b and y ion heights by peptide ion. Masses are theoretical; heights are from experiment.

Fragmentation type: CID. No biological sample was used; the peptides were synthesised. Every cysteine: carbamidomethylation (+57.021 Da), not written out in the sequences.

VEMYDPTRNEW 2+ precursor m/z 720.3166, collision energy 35
- 205.097: I = 259 <y1>
- 229.118: I = 1713 <b2>
- 334.140: I = 248 <y2>
- 353.169: I = 31 <y5(2+)>
- 360.159: I = 1787 <b3>
- 448.183: I = 633 <y3>
- 459.209: I = 174 <y7(2+)>
- 523.222: I = 997 <b4>
- 540.741: I = 593 <y8(2+)>
- 553.750: I = 626 <b9(2+)>
- 604.284: I = 2144 <y4>
- 606.261: I = 4294 <y9(2+)>
- 618.272: I = 7334 <b10(2+)>
- 638.249: I = 4795 <b5>
- 670.782: I = 1044 <y10(2+)>
- 735.302: I = 118 <b6>
- 802.384: I = 10000 <y6>
- 836.349: I = 491 <b7>
- 917.411: I = 5508 <y7>
- 992.451: I = 2336 <b8>
- 1080.474: I = 2935 <y8>
- 1106.494: I = 1198 <b9>
- 1211.515: I = 2847 <y9>
- 1235.536: I = 3779 <b10>
- 1340.558: I = 68 <y10>

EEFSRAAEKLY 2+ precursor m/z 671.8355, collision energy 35
- 259.092: I = 110 <b2>
- 295.165: I = 684 <y2>
- 312.174: I = 6 <y5(2+)>
- 396.188: I = 91 <b7(2+)>
- 406.161: I = 59 <b3>
- 423.260: I = 491 <y3>
- 469.259: I = 53 <y8(2+)>
- 493.193: I = 14 <b4>
- 524.757: I = 493 <b9(2+)>
- 542.793: I = 905 <y9(2+)>
- 552.303: I = 217 <y4>
- 581.299: I = 10000 <b10(2+)>
- 607.314: I = 638 <y10(2+)>
- 623.340: I = 104 <y5>
- 649.294: I = 520 <b5>
- 694.377: I = 66 <y6>
- 720.331: I = 207 <b6>
- 791.368: I = 862 <b7>
- 850.478: I = 77 <y7>
- 920.411: I = 1624 <b8>
- 937.510: I = 437 <y8>
- 1048.506: I = 2001 <b9>
- 1084.579: I = 169 <y9>
- 1161.590: I = 48 <b10>
- 1213.621: I = 13 <y10>

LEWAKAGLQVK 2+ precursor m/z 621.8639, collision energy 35
- 243.134: I = 614 <b2>
- 246.181: I = 287 <y2>
- 308.195: I = 17 <y6(2+)>
- 350.195: I = 165 <b6(2+)>
- 372.242: I = 416 <y7(2+)>
- 374.240: I = 181 <y3>
- 407.761: I = 124 <y8(2+)>
- 429.213: I = 1094 <b3>
- 435.248: I = 103 <b8(2+)>
- 487.324: I = 322 <y4>
- 499.277: I = 149 <b9(2+)>
- 500.250: I = 1011 <b4>
- 500.801: I = 10000 <y9(2+)>
- 544.345: I = 1963 <y5>
- 548.811: I = 87 <b10(2+)>
- 565.322: I = 1488 <y10(2+)>
- 615.382: I = 2993 <y6>
- 628.345: I = 181 <b5>
- 699.382: I = 832 <b6>
- 743.477: I = 2795 <y7>
- 756.404: I = 296 <b7>
- 814.515: I = 2673 <y8>
- 869.488: I = 397 <b8>
- 997.547: I = 676 <b9>
- 1000.594: I = 1973 <y9>
- 1096.615: I = 906 <b10>
- 1129.636: I = 72 <y10>

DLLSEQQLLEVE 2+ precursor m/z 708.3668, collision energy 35
- 229.118: I = 406 <b2>
- 247.129: I = 2271 <y2>
- 342.202: I = 753 <b3>
- 376.171: I = 1524 <y3>
- 429.234: I = 1707 <b4>
- 489.255: I = 1527 <y4>
- 558.277: I = 592 <b5>
- 602.340: I = 1379 <y5>
- 686.336: I = 4515 <b6>
- 730.398: I = 1050 <y6>
- 814.394: I = 1227 <b7>
- 858.457: I = 1224 <y7>
- 927.478: I = 2919 <b8>
- 987.499: I = 1079 <y8>
- 1040.562: I = 4980 <b9>
- 1074.531: I = 782 <y9>
- 1169.605: I = 10000 <b10>
- 1187.615: I = 231 <y10>
- 1268.673: I = 2295 <b11>

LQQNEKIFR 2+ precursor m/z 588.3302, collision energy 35
- 175.119: I = 327 <y1>
- 242.150: I = 2124 <b2>
- 282.187: I = 54 <y4(2+)>
- 322.187: I = 2708 <y2>
- 370.208: I = 549 <b3>
- 371.198: I = 162 <b6(2+)>
- 403.730: I = 139 <y6(2+)>
- 427.740: I = 30 <b7(2+)>
- 435.271: I = 2646 <y3>
- 467.759: I = 2742 <y7(2+)>
- 484.251: I = 396 <b4>
- 501.274: I = 214 <b8(2+)>
- 531.788: I = 2585 <y8(2+)>
- 563.366: I = 3445 <y4>
- 613.294: I = 1028 <b5>
- 692.409: I = 1504 <y5>
- 741.389: I = 369 <b6>
- 806.452: I = 4282 <y6>
- 854.473: I = 1456 <b7>
- 934.510: I = 10000 <y7>
- 1001.541: I = 841 <b8>
- 1062.569: I = 91 <y8>

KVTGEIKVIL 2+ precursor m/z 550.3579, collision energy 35
- 228.171: I = 509 <b2>
- 245.186: I = 1359 <y2>
- 258.145: I = 6 <b5(2+)>
- 293.220: I = 83 <y5(2+)>
- 314.687: I = 23 <b6(2+)>
- 329.218: I = 247 <b3>
- 344.254: I = 110 <y3>
- 357.742: I = 51 <y6(2+)>
- 378.734: I = 115 <b7(2+)>
- 386.240: I = 82 <b4>
- 386.252: I = 82 <y7(2+)>
- 428.269: I = 1606 <b8(2+)>
- 472.349: I = 546 <y4>
- 484.811: I = 10000 <b9(2+)>
- 515.282: I = 912 <b5>
- 585.433: I = 604 <y5>
- 628.366: I = 2629 <b6>
- 714.476: I = 148 <y6>
- 756.461: I = 2267 <b7>
- 771.497: I = 508 <y7>
- 855.530: I = 2737 <b8>
- 872.545: I = 2705 <y8>
- 968.614: I = 328 <b9>
- 971.614: I = 1312 <y9>

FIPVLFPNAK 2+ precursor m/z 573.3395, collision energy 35
- 218.150: I = 10 <y2>
- 261.160: I = 395 <b2>
- 332.193: I = 17 <y3>
- 345.203: I = 4 <y6(2+)>
- 358.213: I = 24 <b3>
- 429.246: I = 237 <y4>
- 443.263: I = 10000 <y8(2+)>
- 457.281: I = 235 <b4>
- 499.805: I = 12 <y9(2+)>
- 576.314: I = 8 <y5>
- 689.398: I = 349 <y6>
- 717.433: I = 147 <b6>
- 788.466: I = 44 <y7>
- 814.486: I = 5 <b7>
- 885.519: I = 1515 <y8>
- 928.529: I = 3 <b8>
- 998.603: I = 2 <y9>
- 999.566: I = 83 <b9>